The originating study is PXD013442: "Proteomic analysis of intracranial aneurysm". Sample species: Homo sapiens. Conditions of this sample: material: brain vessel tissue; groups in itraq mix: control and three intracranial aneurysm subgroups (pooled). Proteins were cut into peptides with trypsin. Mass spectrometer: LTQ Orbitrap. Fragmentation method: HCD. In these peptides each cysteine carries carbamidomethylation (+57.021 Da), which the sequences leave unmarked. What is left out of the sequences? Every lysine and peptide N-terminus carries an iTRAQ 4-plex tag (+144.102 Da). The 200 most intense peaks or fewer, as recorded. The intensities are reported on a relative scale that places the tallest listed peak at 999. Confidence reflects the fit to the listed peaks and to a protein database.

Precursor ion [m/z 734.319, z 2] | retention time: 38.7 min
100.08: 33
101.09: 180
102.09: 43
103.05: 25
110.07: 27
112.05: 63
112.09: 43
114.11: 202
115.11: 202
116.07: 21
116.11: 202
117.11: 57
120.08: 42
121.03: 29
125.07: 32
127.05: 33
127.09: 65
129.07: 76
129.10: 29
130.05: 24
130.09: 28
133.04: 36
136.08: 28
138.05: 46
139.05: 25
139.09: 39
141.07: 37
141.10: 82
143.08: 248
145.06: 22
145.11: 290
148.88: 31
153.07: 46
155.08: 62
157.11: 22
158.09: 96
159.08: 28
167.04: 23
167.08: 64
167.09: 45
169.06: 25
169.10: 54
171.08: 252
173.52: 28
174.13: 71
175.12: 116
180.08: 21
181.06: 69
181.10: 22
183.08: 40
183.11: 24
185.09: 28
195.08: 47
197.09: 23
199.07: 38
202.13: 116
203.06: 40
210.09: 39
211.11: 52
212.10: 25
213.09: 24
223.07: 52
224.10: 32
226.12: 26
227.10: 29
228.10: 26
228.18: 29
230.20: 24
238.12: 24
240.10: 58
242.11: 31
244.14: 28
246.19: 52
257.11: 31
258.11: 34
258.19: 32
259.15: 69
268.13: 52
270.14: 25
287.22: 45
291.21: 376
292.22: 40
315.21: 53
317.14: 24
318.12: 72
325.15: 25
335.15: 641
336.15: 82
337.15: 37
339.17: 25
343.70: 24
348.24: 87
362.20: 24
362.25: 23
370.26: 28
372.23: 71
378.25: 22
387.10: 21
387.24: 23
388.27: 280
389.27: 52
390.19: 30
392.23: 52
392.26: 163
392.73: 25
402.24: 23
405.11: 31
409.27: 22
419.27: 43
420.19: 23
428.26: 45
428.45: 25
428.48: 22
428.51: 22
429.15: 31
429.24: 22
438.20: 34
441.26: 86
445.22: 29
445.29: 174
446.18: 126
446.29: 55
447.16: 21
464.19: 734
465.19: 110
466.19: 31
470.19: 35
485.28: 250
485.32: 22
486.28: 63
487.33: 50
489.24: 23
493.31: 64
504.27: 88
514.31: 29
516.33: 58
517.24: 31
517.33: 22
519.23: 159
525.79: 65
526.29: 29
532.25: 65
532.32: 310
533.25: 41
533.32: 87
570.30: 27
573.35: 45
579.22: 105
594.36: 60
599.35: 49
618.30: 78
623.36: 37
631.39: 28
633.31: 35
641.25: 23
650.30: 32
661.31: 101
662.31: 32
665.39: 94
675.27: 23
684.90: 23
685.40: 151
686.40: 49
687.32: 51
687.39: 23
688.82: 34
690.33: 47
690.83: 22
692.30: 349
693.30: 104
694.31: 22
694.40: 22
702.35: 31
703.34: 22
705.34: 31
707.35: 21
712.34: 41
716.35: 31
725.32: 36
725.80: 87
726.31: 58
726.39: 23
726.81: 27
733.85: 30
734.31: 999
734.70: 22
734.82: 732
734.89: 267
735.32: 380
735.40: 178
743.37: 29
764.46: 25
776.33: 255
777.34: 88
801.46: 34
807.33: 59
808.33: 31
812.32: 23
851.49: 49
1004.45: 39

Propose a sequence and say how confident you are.
LNCEDIDECR
Estimated confidence: 99%
Competing matches: none

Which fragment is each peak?
prec++ (734.31), y(3) (464.19), prec++ M+1 (734.82), y(2) (335.15), prec++ M+2 (735.32), y(5) (692.30), intact tag (145.11), b(5) (776.33), tag reporter (116.11), tag reporter (115.11), tag reporter (114.11), y(3)-H2O (446.18), y(1) (175.12), y(3) M+1 (465.19), y(4) (579.22), y(5) M+1 (693.30), b(4) (661.31), y(1)-NH3 (158.09), a(3) (504.27), b(5) M+1 (777.34), prec-NH3++ (725.80), y(2) M+1 (336.15), y(2)-NH3 (318.12), b(2) (372.23), y(6) (807.33), prec-NH3++ M+1 (726.31), tag reporter (117.11), R-NH3 immonium (112.09), b(7) (1004.45), prec-H2O++ (725.32), C(cam) immonium (133.04), a(4) (633.31), b(1) (258.19), b(4) M+1 (662.31), y(6) M+1 (808.33), internal CED (405.11), prec-NH3++ M+2 (726.81), y(2)-H2O (317.14), a(1) (230.20), y(5)-NH3 (675.27), y(5) M+2 (694.31), y(1)-H2O (157.11), y(3)-NH3 (447.16), internal CED-H2O (387.10)

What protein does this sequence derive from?
EGF-containing fibulin-like extracellular matrix protein 1 (EFEMP1, Q12805), residues 290 to 299.

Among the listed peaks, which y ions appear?
y1, y2, y3, y4, y5 and y6.

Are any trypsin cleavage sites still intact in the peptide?
No site was missed.

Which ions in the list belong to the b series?
b1, b2, b4, b5 and b7.